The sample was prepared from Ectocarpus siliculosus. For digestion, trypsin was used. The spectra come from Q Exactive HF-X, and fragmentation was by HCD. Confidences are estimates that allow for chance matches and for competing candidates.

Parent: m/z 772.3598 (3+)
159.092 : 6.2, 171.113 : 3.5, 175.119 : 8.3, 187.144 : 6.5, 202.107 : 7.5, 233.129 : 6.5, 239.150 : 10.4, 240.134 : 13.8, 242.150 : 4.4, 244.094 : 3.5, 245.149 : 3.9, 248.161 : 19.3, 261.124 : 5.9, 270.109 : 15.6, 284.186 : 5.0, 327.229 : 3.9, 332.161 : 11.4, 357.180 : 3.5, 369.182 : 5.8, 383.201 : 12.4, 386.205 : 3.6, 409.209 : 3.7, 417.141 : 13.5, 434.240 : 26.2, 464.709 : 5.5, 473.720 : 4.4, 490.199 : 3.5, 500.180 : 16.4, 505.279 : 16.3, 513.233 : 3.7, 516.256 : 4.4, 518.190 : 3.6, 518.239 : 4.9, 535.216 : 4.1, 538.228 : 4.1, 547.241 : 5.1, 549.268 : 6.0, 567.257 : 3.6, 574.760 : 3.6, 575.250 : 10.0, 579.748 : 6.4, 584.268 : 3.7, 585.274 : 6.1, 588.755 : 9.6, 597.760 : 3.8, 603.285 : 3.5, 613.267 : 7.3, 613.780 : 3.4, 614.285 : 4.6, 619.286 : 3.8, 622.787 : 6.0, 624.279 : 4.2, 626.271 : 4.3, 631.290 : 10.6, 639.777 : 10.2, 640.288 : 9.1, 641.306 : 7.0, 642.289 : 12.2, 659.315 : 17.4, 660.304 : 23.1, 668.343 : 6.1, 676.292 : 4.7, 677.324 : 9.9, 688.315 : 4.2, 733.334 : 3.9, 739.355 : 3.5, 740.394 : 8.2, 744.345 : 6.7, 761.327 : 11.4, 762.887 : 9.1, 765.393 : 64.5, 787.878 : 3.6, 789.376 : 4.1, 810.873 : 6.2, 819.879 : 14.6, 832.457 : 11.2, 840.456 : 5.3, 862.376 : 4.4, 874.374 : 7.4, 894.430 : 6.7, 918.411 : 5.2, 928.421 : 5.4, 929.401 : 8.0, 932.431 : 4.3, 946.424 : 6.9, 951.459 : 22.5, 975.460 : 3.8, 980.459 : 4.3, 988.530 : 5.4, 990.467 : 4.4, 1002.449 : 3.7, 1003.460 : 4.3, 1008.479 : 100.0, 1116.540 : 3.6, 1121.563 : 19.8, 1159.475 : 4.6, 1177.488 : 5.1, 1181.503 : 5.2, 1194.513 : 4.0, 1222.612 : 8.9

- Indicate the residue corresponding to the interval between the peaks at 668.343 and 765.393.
  The residue mass of proline (P) is 97.053, which matches the gap of 97.050.

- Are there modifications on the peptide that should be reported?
  Yes. On the peptide: oxidation on M10.

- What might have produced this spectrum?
  1. QKEGSFPGDM[Oxidation]TLGGEPYAWTK [0.99]

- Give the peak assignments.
  1008.479: y9, 765.393: y6, 434.240: y3, 660.304: b6-NH3, 951.459: y8, 1121.563: y10, 248.161: y2, 659.315: b6-H2O, 505.279: y4, 270.109: internal PGD, 819.879: y15++, 240.134: b2-NH3, 417.141: internal PGDM[Oxidation], 383.201: y6++, 332.161: internal SFP, 239.150: b2-H2O, 677.324: b6, 588.755: b11-H2O++, 1222.612: y11, 929.401: b9-NH3, 946.424: b9, 894.430: y7, 233.129: internal PY-CO, 810.873: y15-H2O++, 159.092: immonium W, 668.343: y5, 261.124: internal PY, 369.182: b3-NH3, 464.709: b9-H2O++, 928.421: b9-H2O, 1177.488: b11-NH3, 547.241: b10++, 518.239: internal PYAW, 473.720: b9++, 990.467: y9-H2O, 538.228: b10-H2O++, 1194.513: b11, 619.286: internal PYAWT, 597.760: b11++, 513.233: b5-NH3, 386.205: b3, 787.878: y15-CH4SO++, 518.190: internal PGDM[Oxidation]T, 244.094: internal GGE, 357.180: internal LGGE, 171.113: internal LG

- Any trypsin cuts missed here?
  Missed sites: 1, after K2.

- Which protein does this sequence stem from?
  Light harvesting complex protein (LHCP27, D7FKU2), residues 62 to 82.

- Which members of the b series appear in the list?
  b3, b6, b9, b10 and b11.

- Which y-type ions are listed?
  y2, y3, y4, y5, y6, y7, y8, y9, y10, y11 and y15.